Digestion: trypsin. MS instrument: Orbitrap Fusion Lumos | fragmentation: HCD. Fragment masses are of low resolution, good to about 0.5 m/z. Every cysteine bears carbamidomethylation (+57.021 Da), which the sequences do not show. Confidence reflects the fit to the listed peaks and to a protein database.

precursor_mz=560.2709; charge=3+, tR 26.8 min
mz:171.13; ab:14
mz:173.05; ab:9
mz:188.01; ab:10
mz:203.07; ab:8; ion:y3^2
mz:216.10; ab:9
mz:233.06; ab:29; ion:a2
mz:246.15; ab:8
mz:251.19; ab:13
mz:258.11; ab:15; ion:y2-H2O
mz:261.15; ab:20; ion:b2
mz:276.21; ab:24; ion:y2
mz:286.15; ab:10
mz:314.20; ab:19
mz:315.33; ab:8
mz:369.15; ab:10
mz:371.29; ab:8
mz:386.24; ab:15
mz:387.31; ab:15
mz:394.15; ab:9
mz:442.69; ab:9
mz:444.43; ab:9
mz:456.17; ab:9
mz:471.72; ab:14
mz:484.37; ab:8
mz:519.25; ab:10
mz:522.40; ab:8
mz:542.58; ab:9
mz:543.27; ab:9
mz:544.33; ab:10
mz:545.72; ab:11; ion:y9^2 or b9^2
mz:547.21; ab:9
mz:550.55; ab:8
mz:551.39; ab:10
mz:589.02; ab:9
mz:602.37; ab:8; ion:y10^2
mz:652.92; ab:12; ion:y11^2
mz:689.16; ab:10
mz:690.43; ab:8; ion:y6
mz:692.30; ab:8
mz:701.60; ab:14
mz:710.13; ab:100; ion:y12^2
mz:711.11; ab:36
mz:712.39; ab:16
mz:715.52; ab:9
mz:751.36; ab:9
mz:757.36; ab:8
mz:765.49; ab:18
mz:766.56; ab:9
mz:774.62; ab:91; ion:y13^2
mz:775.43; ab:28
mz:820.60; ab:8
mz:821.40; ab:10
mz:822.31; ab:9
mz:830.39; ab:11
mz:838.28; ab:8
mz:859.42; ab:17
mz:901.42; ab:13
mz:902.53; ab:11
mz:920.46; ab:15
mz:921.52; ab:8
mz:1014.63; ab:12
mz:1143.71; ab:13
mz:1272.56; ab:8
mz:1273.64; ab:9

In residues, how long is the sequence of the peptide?
14 residues in total.

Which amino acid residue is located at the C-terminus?
Lysine, i.e. K.

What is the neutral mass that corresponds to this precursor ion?
1677.791 Da, where the mass equals 3 times (m/z − 1.00728).

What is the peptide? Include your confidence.
MENTLRDETAIEEK
Probability: 99%
Could also be: nothing close

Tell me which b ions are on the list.
b2.

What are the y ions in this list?
y2, y3, y6, y10, y11, y12 and y13.